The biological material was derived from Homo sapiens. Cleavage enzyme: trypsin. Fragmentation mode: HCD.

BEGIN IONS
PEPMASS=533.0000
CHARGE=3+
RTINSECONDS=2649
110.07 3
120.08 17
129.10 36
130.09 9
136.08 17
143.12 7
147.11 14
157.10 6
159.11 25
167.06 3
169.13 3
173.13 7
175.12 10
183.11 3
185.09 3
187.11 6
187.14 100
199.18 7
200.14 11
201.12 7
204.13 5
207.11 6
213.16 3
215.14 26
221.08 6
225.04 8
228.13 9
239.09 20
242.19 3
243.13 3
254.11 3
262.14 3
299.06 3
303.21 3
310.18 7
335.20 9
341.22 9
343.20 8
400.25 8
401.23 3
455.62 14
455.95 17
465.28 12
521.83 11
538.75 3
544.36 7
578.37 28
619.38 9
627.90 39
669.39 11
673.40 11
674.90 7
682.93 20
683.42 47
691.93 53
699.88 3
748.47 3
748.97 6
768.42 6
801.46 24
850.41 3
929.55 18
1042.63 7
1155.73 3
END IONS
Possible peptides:
  TLQVLIKQEIQRK | 0.99
PTMs: none; Formula: C71H129N21O20; Theoretical neutral mass: 1595.9723 Da; Matched intensity: 65%; Neutral mass: 1595.978 Da; Order taken from the database: I10-Q11
Assignments:
147.11,y1 +K
303.21,y2 +R
544.36,y4 +IQ
673.40,y5 +E
801.46,y6 +Q
401.23,y6^2+
929.55,y7 +K
465.28,y7^2+
1042.63,y8 +I
521.83,y8^2+
1155.73,y9 +L
578.37,y9^2+
627.90,y10^2+ +V
691.93,y11^2+ +Q
748.47,y12^2+ +L
215.14,b2 +TL
343.20,b3 +Q
129.10,y1-18
130.09,y1-17
682.93,y11-18^2+
683.42,y11-17^2+
187.14,a2
200.14,int. QV-28
213.16,int. VL
228.13,int. QV
242.19,int. IK
243.13,int. EI
341.22,int. LQV